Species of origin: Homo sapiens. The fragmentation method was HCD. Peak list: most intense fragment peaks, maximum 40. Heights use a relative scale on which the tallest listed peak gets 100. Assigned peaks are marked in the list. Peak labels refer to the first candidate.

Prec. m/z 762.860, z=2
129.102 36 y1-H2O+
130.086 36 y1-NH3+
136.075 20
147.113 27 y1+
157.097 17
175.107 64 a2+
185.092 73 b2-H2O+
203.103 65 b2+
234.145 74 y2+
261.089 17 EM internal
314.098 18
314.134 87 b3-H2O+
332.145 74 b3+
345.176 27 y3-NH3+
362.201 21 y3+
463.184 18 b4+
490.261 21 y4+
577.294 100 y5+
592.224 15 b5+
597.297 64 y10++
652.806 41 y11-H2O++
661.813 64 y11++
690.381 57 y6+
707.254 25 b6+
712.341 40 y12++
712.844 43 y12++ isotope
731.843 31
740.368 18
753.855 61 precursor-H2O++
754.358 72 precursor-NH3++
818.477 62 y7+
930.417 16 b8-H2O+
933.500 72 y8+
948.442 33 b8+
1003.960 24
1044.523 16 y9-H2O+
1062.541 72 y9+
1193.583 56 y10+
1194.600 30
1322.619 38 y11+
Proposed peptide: TTEMEDKLSQQSK (99%)
Calculated mass: 1523.7137 Da
Explained intensity: 91%
Cleavages seen: 12 of 12
Protein's organism: Homo sapiens
Observed mass: 1523.705 Da
Order not shown by the fragments: none